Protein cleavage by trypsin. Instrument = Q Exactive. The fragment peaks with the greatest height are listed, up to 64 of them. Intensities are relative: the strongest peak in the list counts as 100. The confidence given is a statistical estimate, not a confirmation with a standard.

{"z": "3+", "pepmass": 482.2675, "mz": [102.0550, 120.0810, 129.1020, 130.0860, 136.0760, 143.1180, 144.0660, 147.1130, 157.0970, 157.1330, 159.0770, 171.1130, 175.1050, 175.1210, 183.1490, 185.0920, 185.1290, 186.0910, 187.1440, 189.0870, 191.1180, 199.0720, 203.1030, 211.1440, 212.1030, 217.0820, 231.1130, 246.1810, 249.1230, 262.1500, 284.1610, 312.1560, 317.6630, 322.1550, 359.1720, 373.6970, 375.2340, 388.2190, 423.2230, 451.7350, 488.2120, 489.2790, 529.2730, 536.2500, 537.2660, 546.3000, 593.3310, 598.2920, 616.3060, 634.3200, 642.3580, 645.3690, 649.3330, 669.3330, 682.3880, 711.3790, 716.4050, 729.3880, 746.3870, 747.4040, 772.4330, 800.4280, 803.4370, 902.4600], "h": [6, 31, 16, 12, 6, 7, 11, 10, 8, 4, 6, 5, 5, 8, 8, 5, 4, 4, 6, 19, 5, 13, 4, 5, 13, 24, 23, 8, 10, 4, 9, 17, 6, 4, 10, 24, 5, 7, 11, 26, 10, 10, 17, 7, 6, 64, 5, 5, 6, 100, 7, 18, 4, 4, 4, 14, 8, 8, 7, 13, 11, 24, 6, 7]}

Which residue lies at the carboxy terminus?
Residue: arginine (R).

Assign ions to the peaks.
175.12	y1
262.15	y2
375.23	y3
489.28	y4
546.30	y5
645.37	y6
716.41	y7
803.44	y8
529.27	b5
642.36	b6
729.39	b7
800.43	b8
711.38	b7-H2O
772.43	a8
102.06	immonium E

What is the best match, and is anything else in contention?
SRGVELSAVGNLSR [99%]